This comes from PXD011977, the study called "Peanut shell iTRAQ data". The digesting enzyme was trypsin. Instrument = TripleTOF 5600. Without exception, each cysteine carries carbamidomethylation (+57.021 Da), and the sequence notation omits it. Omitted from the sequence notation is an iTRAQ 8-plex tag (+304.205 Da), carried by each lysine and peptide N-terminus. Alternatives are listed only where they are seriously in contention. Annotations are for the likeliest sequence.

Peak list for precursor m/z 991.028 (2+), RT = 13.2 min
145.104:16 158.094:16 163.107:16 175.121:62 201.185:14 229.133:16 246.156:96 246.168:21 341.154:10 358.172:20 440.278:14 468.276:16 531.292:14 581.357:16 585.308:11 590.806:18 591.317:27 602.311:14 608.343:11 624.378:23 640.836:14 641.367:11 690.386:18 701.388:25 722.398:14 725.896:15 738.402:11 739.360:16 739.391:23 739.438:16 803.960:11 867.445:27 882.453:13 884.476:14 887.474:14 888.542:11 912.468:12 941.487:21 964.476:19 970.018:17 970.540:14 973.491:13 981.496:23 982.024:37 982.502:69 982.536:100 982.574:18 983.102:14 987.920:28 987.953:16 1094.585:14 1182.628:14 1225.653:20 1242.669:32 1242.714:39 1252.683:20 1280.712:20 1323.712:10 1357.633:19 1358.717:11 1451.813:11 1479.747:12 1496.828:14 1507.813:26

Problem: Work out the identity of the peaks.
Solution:
y1-NH3 158.094
y1 175.121
y2-NH3 229.133
y2 246.156
y3-NH3 358.172
a1 440.278
b1 468.276
y5 531.292
y6-NH3 585.308
b7++ 591.317
y6 602.311
b2 624.378
b8++ 640.836
b9++ 690.386
y7 701.388
b3-NH3 722.398
b10++ 725.896
b3 739.391
b12++ 803.960
b4 867.445
y9 887.474
b5-NH3 964.476
b5 981.496
precursor-H2O++ 982.024
precursor-NH3++ 982.536
y10-H2O 982.574
b6 1094.585
y12-NH3 1225.653
y12 1242.669
a8 1252.683
b8 1280.712
y14-NH3 1496.828
b11 1507.813

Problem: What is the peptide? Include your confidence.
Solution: YRDQNISVVAGVEAR
Probability: 0.99

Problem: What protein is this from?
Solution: adenine phosphoribosyltransferase (Ahy_A07g033117, A0A445C8I1), residues 144 to 158 (other genes whose proteins hold it: 1).